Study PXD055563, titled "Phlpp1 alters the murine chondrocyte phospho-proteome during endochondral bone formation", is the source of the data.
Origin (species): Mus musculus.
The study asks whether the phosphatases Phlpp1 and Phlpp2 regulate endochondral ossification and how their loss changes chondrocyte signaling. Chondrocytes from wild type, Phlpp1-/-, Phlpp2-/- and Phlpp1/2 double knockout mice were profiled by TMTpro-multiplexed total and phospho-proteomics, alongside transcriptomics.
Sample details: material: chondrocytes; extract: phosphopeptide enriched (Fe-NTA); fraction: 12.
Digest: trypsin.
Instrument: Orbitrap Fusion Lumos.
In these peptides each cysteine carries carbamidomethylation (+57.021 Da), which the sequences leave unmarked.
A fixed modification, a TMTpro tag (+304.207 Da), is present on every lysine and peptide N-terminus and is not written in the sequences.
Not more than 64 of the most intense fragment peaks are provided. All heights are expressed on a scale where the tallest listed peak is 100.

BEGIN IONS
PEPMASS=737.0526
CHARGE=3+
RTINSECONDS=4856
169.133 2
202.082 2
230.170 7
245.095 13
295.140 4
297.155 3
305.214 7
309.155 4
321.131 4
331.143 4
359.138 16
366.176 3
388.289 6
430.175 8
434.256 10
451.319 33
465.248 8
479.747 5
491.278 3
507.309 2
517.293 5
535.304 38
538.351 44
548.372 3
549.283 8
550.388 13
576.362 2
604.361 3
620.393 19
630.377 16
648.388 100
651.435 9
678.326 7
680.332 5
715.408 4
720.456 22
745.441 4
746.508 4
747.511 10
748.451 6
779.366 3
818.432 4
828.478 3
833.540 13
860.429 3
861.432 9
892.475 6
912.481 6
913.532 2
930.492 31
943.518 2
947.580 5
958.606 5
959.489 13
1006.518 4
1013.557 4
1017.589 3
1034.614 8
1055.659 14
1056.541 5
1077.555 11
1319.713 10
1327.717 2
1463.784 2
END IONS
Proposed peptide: ETIPM(+15.99)NASNLS(+79.97)LSK
Match probability: 0.99
Modifications: oxidation on M5 and phosphorylation on S11
Calculated mass: 2208.1358 Da
Precursor error: +0.1 ppm
Matched intensity: 65%
Cleavages seen: 11 of 13
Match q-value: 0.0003
Protein match: Tumor necrosis factor receptor superfamily member 6 (Fas, P25446)
Residues: 210-223
Neutral mass: 2208.136 Da
Residues the ladder does not order: S8-L10
Fragment matches: b3 (648.388) | y2 (538.351) | b2 (535.304) | y1 (451.319) | y4-H3PO4 (720.456) | a3 (620.393) | internal-PM(+15.99)N (359.138) | b3-H2O (630.377) | y5-H3PO4 (833.540) | internal-PM(+15.99) (245.095) | b7 (1077.555) | b1 (434.256) | y3 (651.435) | internal-PM(+15.99)NA (430.175) | y7-H3PO4 (1034.614) | cleaved tag (305.214) | b5 (892.475) | b2-H2O (517.293) | y6-H3PO4 (947.580) | y4 (818.432) | b7-CH4SO (1013.557) | b6 (1006.518) | b4 (745.441) | b5-CH4SO (828.478) | b10-CH4SO (1327.717) | y11-H3PO4 (1463.784) | a2 (507.309) | internal-SN (202.082)